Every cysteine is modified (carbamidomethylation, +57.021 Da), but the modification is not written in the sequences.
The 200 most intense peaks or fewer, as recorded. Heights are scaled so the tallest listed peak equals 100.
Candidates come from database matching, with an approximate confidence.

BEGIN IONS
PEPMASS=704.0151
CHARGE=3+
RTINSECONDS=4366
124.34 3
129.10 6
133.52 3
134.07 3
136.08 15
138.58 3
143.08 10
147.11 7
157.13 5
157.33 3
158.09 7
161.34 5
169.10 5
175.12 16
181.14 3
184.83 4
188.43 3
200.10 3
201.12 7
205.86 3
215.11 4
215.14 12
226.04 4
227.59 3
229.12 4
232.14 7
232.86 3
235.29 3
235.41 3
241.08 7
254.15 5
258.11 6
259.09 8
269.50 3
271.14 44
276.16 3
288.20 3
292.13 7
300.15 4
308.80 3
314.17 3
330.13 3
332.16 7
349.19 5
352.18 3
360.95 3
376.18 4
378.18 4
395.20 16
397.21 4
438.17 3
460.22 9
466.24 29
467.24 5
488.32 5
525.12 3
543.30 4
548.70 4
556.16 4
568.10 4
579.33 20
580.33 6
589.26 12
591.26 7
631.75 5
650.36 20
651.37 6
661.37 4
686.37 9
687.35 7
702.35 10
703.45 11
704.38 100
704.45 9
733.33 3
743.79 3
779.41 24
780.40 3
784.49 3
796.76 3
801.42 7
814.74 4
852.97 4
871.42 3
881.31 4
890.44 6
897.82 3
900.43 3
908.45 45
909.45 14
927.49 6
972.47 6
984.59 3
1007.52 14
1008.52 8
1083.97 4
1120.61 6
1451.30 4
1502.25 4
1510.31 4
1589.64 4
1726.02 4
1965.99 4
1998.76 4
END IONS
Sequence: AAQMPAYQELVEEAIAYGR - 0.99
Modified residues: none | Calculated monoisotopic mass: 2109.0201 Da | Share of listed intensity explained: 52% | Bonds covered: 12 of 18
Interpreted peaks: 136.08 is imm(Y), 143.08 is b2+, 158.09 is y1-NH3+, 169.10 is int PA, 175.12 is y1+, 200.10 is int AQ, 201.12 is int VE-CO, 215.11 is y2-NH3+, 229.12 is int VE, 232.14 is y2+, 241.08 is int EE-H2O, 258.11 is int QE, 259.09 is int EE, 271.14 is b3+, 292.13 is int YQ, 314.17 is int EAI, 330.13 is int EEA, 332.16 is int PAY, 378.18 is y3-NH3+, 395.20 is y3+, 460.22 is int PAYQ, 466.24 is y4+, 467.24 is y4+ M+1, 579.33 is y5+, 580.33 is y5+ M+1, 589.26 is int PAYQE, 650.36 is y6+, 651.37 is y6+ M+1, 702.35 is int PAYQEL, 733.33 is b7+, 779.41 is y7+, 780.40 is y7+ M+1, 890.44 is y8-H2O+, 908.45 is y8+, 909.45 is y8+ M+1, 1007.52 is y9+, 1008.52 is y9+ M+1

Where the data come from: The specimen is from Homo sapiens. Experimental condition: clinical group: histologically normal; time: adult; material: CD4+ T cells; extract: basic reversed-phase peptide fractionation; method: basic reversed-phase fractionation, LTQ Orbitrap Elite; fraction: 12. Peptide fragmentation: HCD.